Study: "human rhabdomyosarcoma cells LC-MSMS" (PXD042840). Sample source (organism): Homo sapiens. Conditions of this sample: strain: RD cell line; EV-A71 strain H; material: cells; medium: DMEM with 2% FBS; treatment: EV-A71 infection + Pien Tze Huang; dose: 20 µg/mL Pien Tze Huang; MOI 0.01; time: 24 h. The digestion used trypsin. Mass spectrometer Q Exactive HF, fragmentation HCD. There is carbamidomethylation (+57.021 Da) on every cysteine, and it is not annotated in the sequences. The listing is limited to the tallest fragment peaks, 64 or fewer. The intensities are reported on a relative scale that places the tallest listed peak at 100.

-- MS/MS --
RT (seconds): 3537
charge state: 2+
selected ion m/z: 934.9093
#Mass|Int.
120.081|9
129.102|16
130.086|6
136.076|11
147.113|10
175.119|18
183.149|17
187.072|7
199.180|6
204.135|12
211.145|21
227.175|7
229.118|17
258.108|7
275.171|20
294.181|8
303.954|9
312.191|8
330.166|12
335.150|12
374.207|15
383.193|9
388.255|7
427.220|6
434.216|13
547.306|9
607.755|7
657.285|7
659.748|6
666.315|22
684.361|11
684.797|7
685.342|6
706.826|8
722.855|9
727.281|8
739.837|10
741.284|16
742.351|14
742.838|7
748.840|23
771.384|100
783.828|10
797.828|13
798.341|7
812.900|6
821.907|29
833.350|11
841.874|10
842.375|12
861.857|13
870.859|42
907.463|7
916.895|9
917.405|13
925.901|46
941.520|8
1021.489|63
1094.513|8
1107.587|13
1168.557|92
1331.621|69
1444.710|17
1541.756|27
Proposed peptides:
* GEADAMSLDGGYLYIAGK with a calcium ion in place of two protons (+37.947 Da) (unlocalised) - 40%
Neutral mass: 1867.804 Da
Fragment matches:
  129.102 y1-H2O
  130.086 y1-NH3
  136.076 immonium Y
  147.113 y1
  187.072 b2
  204.135 y2
  258.108 b3
  275.171 y3
  388.255 y4
  739.837 y14-H2O++
  748.840 y14++
  833.350 y16-NH3++
  841.874 y16++
  842.375 y16++ isotope
  925.901 precursor-H2O++
  941.520 y9